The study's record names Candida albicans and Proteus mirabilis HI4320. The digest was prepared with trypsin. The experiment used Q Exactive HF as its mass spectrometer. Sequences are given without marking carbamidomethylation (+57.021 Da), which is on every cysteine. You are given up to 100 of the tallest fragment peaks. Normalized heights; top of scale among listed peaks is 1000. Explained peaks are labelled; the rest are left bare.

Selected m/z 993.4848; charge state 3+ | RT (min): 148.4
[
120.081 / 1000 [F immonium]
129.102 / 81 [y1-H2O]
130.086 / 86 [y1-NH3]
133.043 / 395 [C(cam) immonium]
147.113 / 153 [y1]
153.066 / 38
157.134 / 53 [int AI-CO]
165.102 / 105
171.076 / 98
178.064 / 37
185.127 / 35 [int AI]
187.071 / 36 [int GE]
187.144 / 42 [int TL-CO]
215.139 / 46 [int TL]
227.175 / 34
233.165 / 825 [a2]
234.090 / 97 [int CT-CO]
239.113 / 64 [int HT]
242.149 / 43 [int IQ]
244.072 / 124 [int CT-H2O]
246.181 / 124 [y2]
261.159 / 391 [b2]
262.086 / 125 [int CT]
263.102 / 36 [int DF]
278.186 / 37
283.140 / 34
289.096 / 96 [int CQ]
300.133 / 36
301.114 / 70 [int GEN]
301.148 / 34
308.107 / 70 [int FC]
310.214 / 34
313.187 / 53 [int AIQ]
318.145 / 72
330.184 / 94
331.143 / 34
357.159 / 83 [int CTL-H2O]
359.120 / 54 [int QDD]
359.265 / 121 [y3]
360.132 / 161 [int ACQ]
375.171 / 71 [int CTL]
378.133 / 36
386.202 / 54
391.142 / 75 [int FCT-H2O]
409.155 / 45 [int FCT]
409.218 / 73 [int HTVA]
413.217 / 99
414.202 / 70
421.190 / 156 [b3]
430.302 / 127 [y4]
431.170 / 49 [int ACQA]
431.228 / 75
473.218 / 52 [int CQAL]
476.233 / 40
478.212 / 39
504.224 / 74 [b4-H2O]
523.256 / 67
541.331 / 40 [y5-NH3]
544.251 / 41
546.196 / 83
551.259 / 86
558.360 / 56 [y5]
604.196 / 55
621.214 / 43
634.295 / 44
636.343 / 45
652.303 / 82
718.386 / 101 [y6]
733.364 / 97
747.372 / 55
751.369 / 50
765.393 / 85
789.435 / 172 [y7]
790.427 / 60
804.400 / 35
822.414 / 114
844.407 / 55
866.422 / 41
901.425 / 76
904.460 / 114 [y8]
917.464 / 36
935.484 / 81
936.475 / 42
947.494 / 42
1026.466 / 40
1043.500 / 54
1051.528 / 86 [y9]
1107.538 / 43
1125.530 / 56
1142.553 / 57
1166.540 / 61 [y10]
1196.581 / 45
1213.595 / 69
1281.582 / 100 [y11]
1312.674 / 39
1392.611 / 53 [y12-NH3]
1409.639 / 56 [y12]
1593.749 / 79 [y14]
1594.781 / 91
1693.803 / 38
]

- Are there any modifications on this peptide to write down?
  No, none to report.

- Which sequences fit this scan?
  LFCTLGENIHTVAIQDDFDACQALVK - very high
Apparently also in the isolation window: FGVSAAAAVAVAAGPAEAAEEK (2+, m/z 994.01): y4 = 476.233, y8 = 844.407, y9 = 901.425, y11 = 1043.500, y14 = 1312.674